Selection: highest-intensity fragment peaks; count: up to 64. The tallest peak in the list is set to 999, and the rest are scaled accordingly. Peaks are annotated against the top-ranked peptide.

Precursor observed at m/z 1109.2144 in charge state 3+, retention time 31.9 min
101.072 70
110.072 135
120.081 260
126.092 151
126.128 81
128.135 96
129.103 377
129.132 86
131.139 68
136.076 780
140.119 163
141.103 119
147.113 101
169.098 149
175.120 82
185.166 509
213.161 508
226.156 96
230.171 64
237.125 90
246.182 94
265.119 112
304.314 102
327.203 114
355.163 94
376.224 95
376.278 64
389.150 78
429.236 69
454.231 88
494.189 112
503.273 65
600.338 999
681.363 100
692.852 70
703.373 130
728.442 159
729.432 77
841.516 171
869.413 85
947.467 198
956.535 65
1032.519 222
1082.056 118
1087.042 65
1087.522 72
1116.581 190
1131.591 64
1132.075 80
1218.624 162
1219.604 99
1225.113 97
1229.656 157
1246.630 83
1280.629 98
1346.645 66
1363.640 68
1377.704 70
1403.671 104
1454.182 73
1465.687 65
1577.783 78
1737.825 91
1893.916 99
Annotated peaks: 147.11 y1, 246.18 y2, 503.27 y5, 600.34 y6, 728.44 y7, 841.52 y8, 956.54 y9, 1116.58 y10, 1229.66 y11, 1577.78 y14, 1737.83 y15, 869.41 y15^2, 1893.92 y17, 947.47 y17^2, 1246.63 y22^2, 213.16 b2, 376.22 b3, 1218.62 b11, 1363.64 b23^2, 129.10 y1-18, 429.24 y4-17, 1403.67 b24-17^2, 185.17 a2, 226.16 KP internal, 237.13 YT-28 internal, 265.12 YT internal, 355.16 PGAE internal, 389.15 LC[Carbamidomethyl]D internal, 454.23 PGAEV internal, 494.19 YTND internal, 101.07 immonium Q, 120.08 immonium F, 136.08 immonium Y
Interpretation: LVYTNDQGEVVK[Malonyl]GVC[Carbamidomethyl]SNFLC[Carbamidomethyl]DLKPGAEVK
Probability correct: 0.99
Modifications: malonylation on K12, carbamidomethylation on C15 and carbamidomethylation on C20
Calculated mass: 3324.6006 Da
Precursor error: +6.2 ppm
Bonds covered: 16 of 28
Order taken from the database: L1-V2, T4-Q7, G8-V11, G13-V14, S16-F18, G25-E27

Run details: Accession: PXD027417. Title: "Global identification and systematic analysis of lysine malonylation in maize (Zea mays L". Biological source: Zea mays. The sample: strain: Qingnong-11; material: young leaves; time: four-leaf stage; setting: greenhouse, 25 °C; extract: anti-malonyllysine antibody enrichment of tryptic peptides. Digestion protease: trypsin. Mass spectrometer Q Exactive Plus, fragmentation HCD.